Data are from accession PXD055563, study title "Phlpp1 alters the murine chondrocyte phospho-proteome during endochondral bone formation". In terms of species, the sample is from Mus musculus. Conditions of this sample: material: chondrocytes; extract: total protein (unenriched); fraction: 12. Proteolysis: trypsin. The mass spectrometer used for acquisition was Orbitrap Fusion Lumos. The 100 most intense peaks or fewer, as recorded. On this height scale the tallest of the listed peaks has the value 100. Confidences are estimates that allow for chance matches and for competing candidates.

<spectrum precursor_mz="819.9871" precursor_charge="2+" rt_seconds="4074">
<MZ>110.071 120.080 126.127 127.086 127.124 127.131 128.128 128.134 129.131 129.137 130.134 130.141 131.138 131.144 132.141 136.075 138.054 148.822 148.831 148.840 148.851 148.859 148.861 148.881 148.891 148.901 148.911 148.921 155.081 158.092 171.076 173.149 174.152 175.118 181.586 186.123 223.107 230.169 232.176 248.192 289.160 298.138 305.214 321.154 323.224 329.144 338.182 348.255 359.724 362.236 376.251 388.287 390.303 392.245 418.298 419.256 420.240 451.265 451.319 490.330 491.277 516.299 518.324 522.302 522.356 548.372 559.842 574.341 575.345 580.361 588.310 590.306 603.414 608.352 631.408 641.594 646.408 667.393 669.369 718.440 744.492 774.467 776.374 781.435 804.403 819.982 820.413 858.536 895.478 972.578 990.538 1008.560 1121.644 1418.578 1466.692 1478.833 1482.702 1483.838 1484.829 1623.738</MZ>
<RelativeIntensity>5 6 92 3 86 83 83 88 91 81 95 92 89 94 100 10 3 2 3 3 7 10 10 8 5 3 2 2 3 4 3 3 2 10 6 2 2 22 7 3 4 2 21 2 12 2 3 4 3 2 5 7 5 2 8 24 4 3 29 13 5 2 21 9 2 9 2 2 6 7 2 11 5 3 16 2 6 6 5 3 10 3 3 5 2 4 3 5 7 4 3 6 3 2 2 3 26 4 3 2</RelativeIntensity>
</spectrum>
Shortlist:
- (+304.21)-NVLLNNSEK(+304.21) (99%)
Modified residues: a TMTpro tag on the N-terminus and a TMTpro tag on K9
Calculated mass: 1637.9598 Da
Precursor mass error: -0.1 ppm
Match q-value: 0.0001
Protein: RNA cytosine C(5)-methyltransferase NSUN2 (Nsun2, Q1HFZ0)
Residues: 568-576
Organism: Mus musculus
Neutral mass: 1637.960 Da
Residues the ladder does not order: none
Labelled peaks: 126.127 reporter, 127.124 reporter, 127.131 reporter, 128.128 reporter, 128.134 reporter, 129.131 reporter, 129.137 reporter, 130.134 reporter, 130.141 reporter, 131.138 reporter, 131.144 reporter, 132.141 reporter, 305.214 tag ion, 419.256 b1, 451.319 y1, 490.330 a2, 518.324 b2, 580.361 y2, 603.414 a3, 631.408 b3, 667.393 y3, 744.492 b4, 781.435 y4, 819.982 precursor++, 858.536 b5, 895.478 y5, 972.578 b6, 1008.560 y6, 1121.644 y7